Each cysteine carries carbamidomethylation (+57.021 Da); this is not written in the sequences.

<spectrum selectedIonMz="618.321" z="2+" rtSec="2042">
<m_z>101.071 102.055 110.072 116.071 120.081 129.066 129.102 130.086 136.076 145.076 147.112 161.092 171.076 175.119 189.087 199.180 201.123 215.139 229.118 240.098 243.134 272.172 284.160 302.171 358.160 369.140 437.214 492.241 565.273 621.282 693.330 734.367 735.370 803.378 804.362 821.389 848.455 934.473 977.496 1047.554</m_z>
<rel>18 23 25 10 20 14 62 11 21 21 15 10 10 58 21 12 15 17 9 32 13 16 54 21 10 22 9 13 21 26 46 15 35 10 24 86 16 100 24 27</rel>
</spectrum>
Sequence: STILQQQFN[+0.9840]R
Confidence in the match: confident
Molecular formula: C53H86N16O18
Protein: Talin-2 (TLN2, Q9Y4G6)
Neutral mass: 1234.627 Da
Residues whose order the peaks leave open: S1-T2, F8-N9
What each peak is:
175.119: y1
437.214: y3
565.273: y4
693.330: y5
821.389: y6
934.473: y7
1047.554: y8
189.087: b2
302.171: b3
804.362: y6-NH3
171.076: b2-H2O
284.160: b3-H2O
161.092: a2
215.139: internal-TI
101.071: imm Q
120.081: imm F

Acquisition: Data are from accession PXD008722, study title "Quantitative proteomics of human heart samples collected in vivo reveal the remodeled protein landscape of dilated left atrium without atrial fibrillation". This sample is of Homo sapiens origin. Sample details: material: right atrium biopsy; clinical group: mitral valve regurgitation; fraction: 10. The digestion used trypsin. Which instrument and fragmentation? Q Exactive and HCD.